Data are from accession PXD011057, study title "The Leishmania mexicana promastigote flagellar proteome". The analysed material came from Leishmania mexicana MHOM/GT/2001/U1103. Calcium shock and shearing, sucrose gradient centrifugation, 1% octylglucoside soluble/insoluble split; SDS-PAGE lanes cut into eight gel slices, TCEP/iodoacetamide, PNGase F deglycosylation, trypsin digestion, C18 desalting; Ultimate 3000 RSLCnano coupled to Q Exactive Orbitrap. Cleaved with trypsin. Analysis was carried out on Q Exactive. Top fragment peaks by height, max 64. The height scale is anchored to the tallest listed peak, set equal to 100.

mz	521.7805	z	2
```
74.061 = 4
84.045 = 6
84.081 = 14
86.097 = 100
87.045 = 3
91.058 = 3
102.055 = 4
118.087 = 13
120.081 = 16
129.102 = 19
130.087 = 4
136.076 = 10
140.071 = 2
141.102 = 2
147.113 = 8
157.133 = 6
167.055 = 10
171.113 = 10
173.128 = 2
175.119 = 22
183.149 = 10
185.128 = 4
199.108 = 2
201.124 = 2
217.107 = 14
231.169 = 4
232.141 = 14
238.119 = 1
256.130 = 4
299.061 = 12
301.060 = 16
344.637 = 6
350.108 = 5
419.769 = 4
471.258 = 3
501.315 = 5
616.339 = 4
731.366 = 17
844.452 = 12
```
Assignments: L/I immonium 86.097, y1 175.119, y6 731.366, y7 844.452, a2 171.113, y4 501.315, y5 616.339, a1 74.061, y8²⁺ 471.258, b2 199.108
Best candidate: TPIDDNVLR, secure
Monoisotopic mass: 1041.5455 Da; Precursor mass error: +0.9 ppm; Explained intensity: 45%; Cleavages seen: 6 of 8; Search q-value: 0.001